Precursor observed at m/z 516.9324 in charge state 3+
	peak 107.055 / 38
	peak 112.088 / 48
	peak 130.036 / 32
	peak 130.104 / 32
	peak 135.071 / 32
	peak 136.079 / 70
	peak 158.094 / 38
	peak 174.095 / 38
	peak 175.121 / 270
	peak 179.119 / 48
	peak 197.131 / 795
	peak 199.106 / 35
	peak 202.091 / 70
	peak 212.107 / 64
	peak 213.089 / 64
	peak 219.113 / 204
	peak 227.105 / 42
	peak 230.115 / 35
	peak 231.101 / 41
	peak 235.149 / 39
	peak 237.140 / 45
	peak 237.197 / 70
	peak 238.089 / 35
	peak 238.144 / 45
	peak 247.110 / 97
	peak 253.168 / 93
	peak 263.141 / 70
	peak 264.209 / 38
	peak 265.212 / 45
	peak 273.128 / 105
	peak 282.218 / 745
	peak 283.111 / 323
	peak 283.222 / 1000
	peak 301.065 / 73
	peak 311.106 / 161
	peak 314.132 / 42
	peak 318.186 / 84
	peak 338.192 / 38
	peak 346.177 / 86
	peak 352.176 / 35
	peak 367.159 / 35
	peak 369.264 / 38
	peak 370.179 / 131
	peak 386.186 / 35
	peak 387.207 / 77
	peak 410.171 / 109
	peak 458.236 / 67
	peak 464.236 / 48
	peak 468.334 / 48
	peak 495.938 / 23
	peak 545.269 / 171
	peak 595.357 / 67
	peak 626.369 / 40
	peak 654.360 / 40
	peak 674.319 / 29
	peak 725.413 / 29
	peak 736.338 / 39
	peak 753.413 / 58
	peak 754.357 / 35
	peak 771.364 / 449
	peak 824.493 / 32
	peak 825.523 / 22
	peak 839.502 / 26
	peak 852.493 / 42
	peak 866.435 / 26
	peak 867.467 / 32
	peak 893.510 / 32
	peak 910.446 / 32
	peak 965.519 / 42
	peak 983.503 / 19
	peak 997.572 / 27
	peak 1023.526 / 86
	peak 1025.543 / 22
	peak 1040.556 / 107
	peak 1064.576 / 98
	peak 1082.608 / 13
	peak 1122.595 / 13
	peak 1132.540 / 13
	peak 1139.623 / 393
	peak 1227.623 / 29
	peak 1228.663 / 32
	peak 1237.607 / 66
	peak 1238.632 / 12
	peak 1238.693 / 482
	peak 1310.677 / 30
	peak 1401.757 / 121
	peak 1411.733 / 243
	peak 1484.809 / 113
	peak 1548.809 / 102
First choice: M[Oxidation]YVVLRPESAPDR - 0.99
Mods: oxidation on M1
Chemical formula: C67H109N19O21S
Precursor error: -0.8 ppm
Intensity explained: 38%
Bonds covered: 10 of 12
Measured neutral mass: 1547.775 Da
Peak identities: y11 at 1238.69; y7 at 771.36; y10 at 1139.62; a2 at 283.11; y1 at 175.12; y5 at 545.27; b2 at 311.11; y3-NH3 at 370.18; y12 at 1401.76; b3 at 410.17; y9 at 1040.56; b2-CH4SO at 247.11; b3-CH4SO at 346.18; y9-NH3 at 1023.53; imm Y at 136.08; y4 at 458.24; imm R-NH3 at 112.09; y8++ at 464.24; y1-NH3 at 158.09; int(VLR) at 369.26; y7++ at 386.19; y8-NH3 at 910.45; b12-CH4SO at 1310.68; y6 at 674.32; y10-NH3 at 1122.60

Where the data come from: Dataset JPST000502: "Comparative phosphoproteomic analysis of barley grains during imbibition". The sample: organism: Hordeum vulgare; strain: Golden Promise; material: embryo; extract: phosphopeptide enrichment (HAMMOC, titania). Enzymatic digestion was performed using trypsin. Measurements were performed with TripleTOF 5600 as the instrument.